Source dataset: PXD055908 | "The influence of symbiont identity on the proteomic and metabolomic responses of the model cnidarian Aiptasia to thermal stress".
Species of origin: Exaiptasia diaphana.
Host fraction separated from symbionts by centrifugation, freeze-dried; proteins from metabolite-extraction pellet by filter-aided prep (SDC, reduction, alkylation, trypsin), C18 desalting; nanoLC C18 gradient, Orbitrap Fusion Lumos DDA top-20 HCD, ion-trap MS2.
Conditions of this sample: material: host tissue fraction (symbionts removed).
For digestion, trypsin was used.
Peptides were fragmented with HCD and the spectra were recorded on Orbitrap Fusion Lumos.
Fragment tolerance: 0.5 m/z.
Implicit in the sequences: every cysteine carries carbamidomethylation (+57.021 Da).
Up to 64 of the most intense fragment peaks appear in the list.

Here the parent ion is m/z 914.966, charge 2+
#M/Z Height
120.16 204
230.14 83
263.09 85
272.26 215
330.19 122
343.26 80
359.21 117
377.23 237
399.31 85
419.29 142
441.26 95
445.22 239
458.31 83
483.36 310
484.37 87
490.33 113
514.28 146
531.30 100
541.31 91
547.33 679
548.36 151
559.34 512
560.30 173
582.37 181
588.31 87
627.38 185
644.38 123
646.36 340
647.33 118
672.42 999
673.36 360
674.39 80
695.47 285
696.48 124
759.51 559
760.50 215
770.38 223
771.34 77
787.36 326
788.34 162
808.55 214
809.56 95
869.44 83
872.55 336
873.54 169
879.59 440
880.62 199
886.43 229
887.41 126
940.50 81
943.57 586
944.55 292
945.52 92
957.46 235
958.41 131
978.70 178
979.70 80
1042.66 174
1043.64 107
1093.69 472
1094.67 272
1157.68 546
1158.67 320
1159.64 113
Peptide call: [Gln->pyro-Glu]-QAFDNIDVAILVGAM[Oxidation]PR, 99%
Calculated monoisotopic mass: 1827.9189 Da
Share of listed intensity explained: 68%
Bond coverage: 13 of 16
From protein: Malate dehydrogenase (A0A913XKD0)
Taxon: Exaiptasia diaphana
Observed mass: 1827.917 Da
Order taken from the database: Q1-F3, P16-R17
Assignments:
mz,ion
272.26,y2
419.29,y3
490.33,y4
547.33,y5
646.36,y6
759.51,y7
872.55,y8
943.57,y9
1042.66,y10
1157.68,y11
330.19,b3
445.22,b4
559.34,b5
672.42,b6
787.36,b7
886.43,b8
957.46,b9
541.31,b5-H2O
770.38,b7-NH3
869.44,b8-NH3
940.50,b9-NH3
531.30,a5
644.38,a6
120.16,imm F
548.36,y5 iso1
560.30,b5 iso1
647.33,y6 iso1
673.36,b6 iso1
760.50,y7 iso1
771.34,b7-NH3 iso1
788.34,b7 iso1
873.54,y8 iso1
887.41,b8 iso1
944.55,y9 iso1
958.41,b9 iso1
1043.64,y10 iso1
1158.67,y11 iso1